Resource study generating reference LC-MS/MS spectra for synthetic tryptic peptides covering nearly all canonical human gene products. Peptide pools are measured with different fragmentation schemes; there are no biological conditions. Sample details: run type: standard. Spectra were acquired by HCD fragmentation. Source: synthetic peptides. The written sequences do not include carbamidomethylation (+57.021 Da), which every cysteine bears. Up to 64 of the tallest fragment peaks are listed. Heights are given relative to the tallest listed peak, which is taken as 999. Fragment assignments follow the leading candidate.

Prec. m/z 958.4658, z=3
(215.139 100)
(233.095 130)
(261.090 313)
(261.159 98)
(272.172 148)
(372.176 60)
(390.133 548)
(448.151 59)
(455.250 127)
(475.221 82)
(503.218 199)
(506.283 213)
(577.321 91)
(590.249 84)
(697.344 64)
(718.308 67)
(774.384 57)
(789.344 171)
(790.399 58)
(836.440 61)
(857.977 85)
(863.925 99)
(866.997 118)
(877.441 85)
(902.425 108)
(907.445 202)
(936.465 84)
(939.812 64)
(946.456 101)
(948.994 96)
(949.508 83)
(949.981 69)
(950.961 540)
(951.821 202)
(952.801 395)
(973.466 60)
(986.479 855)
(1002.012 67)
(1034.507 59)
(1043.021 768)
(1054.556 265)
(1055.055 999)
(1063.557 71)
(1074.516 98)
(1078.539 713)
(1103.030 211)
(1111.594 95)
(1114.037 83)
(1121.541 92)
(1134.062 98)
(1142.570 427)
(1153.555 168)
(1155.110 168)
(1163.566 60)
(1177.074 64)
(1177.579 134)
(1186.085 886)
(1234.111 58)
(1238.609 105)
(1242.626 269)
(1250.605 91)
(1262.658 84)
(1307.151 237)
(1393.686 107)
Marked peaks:
  233.095 a2
  261.090 b2
  272.172 y2
  372.176 internal-EEL
  390.133 b3
  475.221 a4
  503.218 b4
  506.283 y4
  577.321 y5
  590.249 b5
  697.344 y13^2
  718.308 b6
  789.344 b7
  790.399 y15^2
  836.440 y8
  863.925 y16^2
  902.425 b8
  907.445 y17^2
  950.961 y18^2
  973.466 b9
  986.479 y19^2
  1034.507 y20-NH3^2
  1043.021 y20^2
  1063.557 y10
  1078.539 y21^2
  1134.062 y22-NH3^2
  1142.570 y22^2
  1177.074 y23-H2O^2
  1177.579 y23-NH3^2
  1186.085 y23^2
  1234.111 y24-NH3^2
  1242.626 y24^2
  1307.151 y25^2
  1393.686 y13
ID: MEELSQALASSFSVSQDLNSTAAPHPR
Probability correct: 99%
Theoretical neutral mass: 2872.3661 Da
Precursor error: +3.3 ppm
Explained intensity: 65%
Cleavages seen: 17 of 26
Observed mass: 2872.376 Da
Residues whose order the peaks leave open: M1-E2, S13-V14, S15-D17, L18-N19, S20-A22, P24-H25, P26-R27